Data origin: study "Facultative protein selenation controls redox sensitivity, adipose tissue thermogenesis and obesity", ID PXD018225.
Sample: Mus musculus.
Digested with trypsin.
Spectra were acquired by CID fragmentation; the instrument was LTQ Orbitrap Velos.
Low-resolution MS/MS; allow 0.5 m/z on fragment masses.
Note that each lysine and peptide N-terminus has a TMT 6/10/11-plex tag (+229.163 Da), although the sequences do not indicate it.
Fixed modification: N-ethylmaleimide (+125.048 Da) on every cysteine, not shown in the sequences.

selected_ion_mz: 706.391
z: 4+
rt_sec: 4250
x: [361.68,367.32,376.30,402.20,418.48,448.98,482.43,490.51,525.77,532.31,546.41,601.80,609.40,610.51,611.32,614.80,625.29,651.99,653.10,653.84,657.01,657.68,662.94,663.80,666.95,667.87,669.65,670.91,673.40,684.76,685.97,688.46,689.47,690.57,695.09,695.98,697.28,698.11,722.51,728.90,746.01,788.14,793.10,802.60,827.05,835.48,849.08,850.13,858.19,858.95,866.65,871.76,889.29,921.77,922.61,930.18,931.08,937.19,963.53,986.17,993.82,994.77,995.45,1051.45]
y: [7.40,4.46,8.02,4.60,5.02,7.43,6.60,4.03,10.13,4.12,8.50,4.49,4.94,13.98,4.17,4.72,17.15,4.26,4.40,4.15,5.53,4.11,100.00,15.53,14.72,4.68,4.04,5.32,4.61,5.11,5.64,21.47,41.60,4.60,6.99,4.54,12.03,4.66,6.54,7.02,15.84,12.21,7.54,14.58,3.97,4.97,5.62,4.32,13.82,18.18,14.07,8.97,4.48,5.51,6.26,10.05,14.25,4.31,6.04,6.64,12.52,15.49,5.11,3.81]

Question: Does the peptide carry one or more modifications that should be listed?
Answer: None.

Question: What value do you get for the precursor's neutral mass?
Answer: Take the m/z, subtract 1.00728, multiply what remains by 4, and you get 2821.535 Da.

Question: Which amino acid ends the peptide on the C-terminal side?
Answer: Arginine, symbol R.

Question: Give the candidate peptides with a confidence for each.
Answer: HLEILQQQLLQEQAMLLHDHR
Conf.: 99%
Alternatives: -

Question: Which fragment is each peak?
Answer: 625.29: y10++; 689.47: y11++ +Q; 746.01: y12++ +L; 802.60: y13++ +L; 866.65: y14++ +Q; 994.77: y16++ +QQ; 367.32: b1 +H; 609.40: b3 +LE; 722.51: b4 +I; 835.48: b5 +L; 963.53: b6 +Q; 546.41: b7++ +Q; 610.51: b8++ +Q; 666.95: b9++ +L

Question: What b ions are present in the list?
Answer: b1, b3, b4, b5, b6, b7, b8 and b9.

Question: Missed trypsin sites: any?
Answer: None were missed.

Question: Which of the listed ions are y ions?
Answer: y10, y11, y12, y13, y14 and y16.